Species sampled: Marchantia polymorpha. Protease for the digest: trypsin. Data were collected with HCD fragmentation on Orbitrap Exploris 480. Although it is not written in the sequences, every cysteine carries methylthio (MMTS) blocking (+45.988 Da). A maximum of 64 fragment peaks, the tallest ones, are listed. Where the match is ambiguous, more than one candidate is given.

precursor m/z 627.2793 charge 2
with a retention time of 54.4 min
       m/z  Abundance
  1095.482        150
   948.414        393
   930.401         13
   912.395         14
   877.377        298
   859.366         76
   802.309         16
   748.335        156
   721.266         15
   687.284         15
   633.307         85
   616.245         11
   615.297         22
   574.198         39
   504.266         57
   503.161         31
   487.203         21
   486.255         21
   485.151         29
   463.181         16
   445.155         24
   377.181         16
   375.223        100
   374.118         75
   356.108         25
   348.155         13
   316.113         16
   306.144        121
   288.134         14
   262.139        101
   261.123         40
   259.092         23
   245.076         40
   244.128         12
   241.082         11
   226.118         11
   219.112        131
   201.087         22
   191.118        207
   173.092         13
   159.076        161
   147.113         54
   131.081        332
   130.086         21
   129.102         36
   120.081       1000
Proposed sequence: SAFAEDEELDK, probability 99%
Monoisotopic mass: 1252.5459 Da
Share of listed intensity explained: 95%
Observed mass: 1252.544 Da
Residues the ladder does not order: S1-A2
Matched peaks: 147.113 y1, 262.139 y2, 375.223 y3, 504.266 y4, 633.307 y5, 748.335 y6, 877.377 y7, 948.414 y8, 1095.482 y9, 159.076 b2, 306.144 b3, 377.181 b4, 129.102 y1-H2O, 130.086 y1-NH3, 244.128 y2-H2O, 486.255 y4-H2O, 615.297 y5-H2O, 859.366 y7-H2O, 930.401 y8-H2O, 288.134 b3-H2O, 131.081 a2, 173.092 internal-AE-CO, 191.118 internal-AF-CO, 201.087 internal-AE, 219.112 internal-AF, 241.082 internal-EE-H2O, 245.076 internal-ED, 259.092 internal-EE, 316.113 internal-AED, 348.155 internal-FAE, 356.108 internal-EDE-H2O, 374.118 internal-EDE, 445.155 internal-AEDE, 463.181 internal-FAED, 487.203 internal-DEEL, 503.161 internal-EDEE, 120.081 imm(F)